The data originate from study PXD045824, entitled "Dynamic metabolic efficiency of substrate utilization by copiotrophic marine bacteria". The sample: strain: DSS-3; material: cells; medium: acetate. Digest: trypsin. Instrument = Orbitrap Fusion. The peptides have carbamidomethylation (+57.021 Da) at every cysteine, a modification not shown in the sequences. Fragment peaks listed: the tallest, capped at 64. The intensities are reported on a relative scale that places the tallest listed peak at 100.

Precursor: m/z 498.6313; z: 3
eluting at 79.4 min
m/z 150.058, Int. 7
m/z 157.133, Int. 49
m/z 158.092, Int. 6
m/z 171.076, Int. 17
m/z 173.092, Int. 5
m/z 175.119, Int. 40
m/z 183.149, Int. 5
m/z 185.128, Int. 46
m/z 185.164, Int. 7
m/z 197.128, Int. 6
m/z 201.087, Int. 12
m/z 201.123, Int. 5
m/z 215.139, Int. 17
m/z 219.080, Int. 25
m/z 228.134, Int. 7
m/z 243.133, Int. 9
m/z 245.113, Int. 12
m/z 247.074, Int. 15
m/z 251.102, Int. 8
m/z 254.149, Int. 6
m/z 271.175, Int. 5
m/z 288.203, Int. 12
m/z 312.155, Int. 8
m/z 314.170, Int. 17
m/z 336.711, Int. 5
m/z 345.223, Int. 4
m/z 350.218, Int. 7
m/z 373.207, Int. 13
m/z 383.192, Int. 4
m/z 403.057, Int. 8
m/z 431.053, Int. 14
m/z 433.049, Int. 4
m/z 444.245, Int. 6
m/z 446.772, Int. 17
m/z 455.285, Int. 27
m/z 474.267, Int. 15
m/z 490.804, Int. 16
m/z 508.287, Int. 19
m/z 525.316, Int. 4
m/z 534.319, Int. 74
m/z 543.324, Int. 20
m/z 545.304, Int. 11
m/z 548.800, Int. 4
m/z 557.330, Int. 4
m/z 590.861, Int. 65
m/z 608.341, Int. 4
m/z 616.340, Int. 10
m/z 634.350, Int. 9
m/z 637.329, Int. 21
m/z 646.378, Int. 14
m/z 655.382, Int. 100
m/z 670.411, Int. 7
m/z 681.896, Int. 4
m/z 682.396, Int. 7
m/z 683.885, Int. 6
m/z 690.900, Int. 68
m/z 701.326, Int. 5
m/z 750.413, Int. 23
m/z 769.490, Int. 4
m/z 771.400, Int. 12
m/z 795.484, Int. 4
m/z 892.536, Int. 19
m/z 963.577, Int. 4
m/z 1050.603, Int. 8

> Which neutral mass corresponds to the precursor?
(m/z − 1.00728) × 3 = 1492.872 Da.

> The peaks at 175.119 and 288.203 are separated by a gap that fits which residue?
Observed difference: 113.084. Matching residue: leucine or isoleucine (L/I). Residue mass: 113.084.

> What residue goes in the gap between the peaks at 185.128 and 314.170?
They sit 129.042 apart, and that matches glutamate (E) (residue mass 129.043).

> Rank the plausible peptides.
LAELSAPLRPASLR [secure, 99%]

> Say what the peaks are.
157.133 -> a2; 158.092 -> y1-NH3; 173.092 -> internal AE-CO; 175.119 -> y1; 185.128 -> b2; 201.087 -> internal AE; 201.123 -> internal LS; 215.139 -> internal EL-CO; 243.133 -> internal EL; 271.175 -> y2-NH3; 288.203 -> y2; 314.170 -> b3; 350.218 -> y6++; 446.772 -> y8-NH3++; 455.285 -> y8++; 490.804 -> y9++; 525.316 -> y5-H2O; 534.319 -> y10++; 543.324 -> y5; 590.861 -> y11++; 646.378 -> y12-H2O++; 655.382 -> y12++; 681.896 -> y13-H2O++; 682.396 -> y6-NH3; 690.900 -> y13++; 795.484 -> y7-NH3; 892.536 -> y8-NH3; 963.577 -> y9-NH3; 1050.603 -> y10-NH3

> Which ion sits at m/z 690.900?
It is y13++ at m/z 690.900: the last 13 residues (AELSAPLRPASLR), charge 2+.

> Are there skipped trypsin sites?
Missed cleavages: none.

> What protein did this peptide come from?
Exodeoxyribonuclease 7 large subunit (xseA, Q5LTR9, Ruegeria pomeroyi), residues 338 to 351.

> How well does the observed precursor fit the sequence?
Calculation gives m/z 498.6315, hence an error of -0.3 ppm.